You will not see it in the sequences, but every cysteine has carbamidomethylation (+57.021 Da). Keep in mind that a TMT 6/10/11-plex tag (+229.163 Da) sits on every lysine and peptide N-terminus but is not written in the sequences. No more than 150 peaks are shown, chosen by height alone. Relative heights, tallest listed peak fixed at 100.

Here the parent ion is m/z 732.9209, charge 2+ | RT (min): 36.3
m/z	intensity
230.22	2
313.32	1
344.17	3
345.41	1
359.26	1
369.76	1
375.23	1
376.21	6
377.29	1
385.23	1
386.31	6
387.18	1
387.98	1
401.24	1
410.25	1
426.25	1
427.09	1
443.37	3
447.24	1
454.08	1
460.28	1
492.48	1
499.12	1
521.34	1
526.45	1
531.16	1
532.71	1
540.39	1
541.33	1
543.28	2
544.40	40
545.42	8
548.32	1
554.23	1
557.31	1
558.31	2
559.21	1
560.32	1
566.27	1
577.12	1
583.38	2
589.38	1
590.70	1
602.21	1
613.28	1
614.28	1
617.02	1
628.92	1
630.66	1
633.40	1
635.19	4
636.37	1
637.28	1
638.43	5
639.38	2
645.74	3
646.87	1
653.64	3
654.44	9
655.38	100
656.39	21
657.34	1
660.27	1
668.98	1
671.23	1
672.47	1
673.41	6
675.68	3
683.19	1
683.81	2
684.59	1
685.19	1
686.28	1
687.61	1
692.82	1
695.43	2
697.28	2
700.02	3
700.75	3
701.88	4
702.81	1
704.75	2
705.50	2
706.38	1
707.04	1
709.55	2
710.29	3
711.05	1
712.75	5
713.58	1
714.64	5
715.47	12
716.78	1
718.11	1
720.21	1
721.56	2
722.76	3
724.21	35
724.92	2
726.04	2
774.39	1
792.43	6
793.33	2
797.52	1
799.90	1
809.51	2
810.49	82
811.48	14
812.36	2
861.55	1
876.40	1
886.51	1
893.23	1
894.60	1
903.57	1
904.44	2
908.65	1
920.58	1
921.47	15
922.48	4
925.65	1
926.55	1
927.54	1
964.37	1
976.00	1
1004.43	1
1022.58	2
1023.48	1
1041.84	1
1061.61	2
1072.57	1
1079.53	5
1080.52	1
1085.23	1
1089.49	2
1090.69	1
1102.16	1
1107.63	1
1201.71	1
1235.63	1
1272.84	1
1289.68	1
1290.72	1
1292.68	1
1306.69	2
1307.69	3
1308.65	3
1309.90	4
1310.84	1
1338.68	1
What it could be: {"RGPDHQ[+0.9840]PAK": 0.98}
PTMs: deamidation on Q6; Molecular formula: C58[13C]8H107N17[15N]2O18; Error: +1.5 ppm; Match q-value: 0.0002; Taxon: Homo sapiens
Fragment ions: b4 655.38; y5 810.49; y3 544.40; precursor-18^2 724.21; b6 921.47; y5 isotope 811.48; y3 isotope 545.42; y4 673.41; y1 376.21; b5 792.43; b1 386.31; b4-17 638.43; y8 1079.53; b6 isotope 922.48; b2 443.37; b5 isotope 793.33; b4-17 isotope 639.38; y8 isotope 1080.52; y1 isotope 377.29; b1 isotope 387.18

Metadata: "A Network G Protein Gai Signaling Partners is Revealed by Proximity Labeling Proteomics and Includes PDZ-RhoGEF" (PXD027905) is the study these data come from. organism=Homo sapiens. Enzyme: trypsin. The mass spectrometer used was Orbitrap Fusion, with CID as the fragmentation method. The fragment scans are low resolution (about ±0.5 m/z).